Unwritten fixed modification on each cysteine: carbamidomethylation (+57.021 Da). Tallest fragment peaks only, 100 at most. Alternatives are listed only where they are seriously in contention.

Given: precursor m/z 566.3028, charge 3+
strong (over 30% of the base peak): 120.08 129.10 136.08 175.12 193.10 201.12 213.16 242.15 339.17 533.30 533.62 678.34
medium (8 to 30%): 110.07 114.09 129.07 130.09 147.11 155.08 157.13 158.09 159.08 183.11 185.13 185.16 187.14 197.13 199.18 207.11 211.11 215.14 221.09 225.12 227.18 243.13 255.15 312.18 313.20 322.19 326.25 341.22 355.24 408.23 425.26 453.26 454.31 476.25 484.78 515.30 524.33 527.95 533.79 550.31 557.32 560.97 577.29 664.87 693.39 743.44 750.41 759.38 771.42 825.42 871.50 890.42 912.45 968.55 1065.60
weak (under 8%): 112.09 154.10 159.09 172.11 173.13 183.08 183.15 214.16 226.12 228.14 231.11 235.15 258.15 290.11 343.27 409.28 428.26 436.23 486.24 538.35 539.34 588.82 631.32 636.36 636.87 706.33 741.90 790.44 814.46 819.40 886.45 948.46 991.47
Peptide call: EVQFQPPGAPLEKEK (99%)
PTMs: none; Precursor mass error: +2.0 ppm; Explained intensity: 24%; Backbone bonds with an ion: 7 of 14; Protein's organism: Homo sapiens; Observed mass: 1695.887 Da
Peak annotations: 129.10 y1-H2O | 120.08 imm(F) | 533.30 y4 | 339.17 b3-H2O | 201.12 a2 | 147.11 y1 | 743.44 y6 | 968.55 y9 | 130.09 y1-NH3 | 1065.60 y10 | 484.78 y9²⁺ | 871.50 y8 | 211.11 b2-H2O | 515.30 y4-H2O | 486.24 b4-H2O | 588.82 y11-NH3²⁺ | 258.15 y2-H2O | 814.46 y7

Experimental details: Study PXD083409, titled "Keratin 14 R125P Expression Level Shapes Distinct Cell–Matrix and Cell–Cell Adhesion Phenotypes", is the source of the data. The sample was taken from Homo sapiens. enzyme=trypsin. Instrument of acquisition: Q Exactive HF.